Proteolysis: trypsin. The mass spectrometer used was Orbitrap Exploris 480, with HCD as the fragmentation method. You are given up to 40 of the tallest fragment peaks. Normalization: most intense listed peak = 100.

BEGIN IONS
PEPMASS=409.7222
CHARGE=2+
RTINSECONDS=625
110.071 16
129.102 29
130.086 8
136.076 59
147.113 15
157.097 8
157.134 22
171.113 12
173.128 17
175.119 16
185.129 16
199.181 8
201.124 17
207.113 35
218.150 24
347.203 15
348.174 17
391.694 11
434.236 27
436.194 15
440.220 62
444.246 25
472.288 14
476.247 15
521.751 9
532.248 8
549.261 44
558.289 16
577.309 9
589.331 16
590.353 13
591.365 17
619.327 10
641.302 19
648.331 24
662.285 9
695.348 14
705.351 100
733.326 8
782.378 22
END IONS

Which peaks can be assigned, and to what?
y1+ +R: 175.119
y3+ +AT: 347.203
y4+ +S: 434.236
y5+ +D: 549.261
y6+ +V: 648.331
y7+ +G: 705.351
b2+ +IG: 171.113

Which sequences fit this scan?
  IGVDSATR (prob. 99%)
Apparently also in the isolation window: IAYPSHNPEAK (3+), giving y1+ 147.113, b2+ 185.129, y2+ 218.150, y4+ 444.246, y5+ 558.289, y6+ 695.348, y7+ 782.378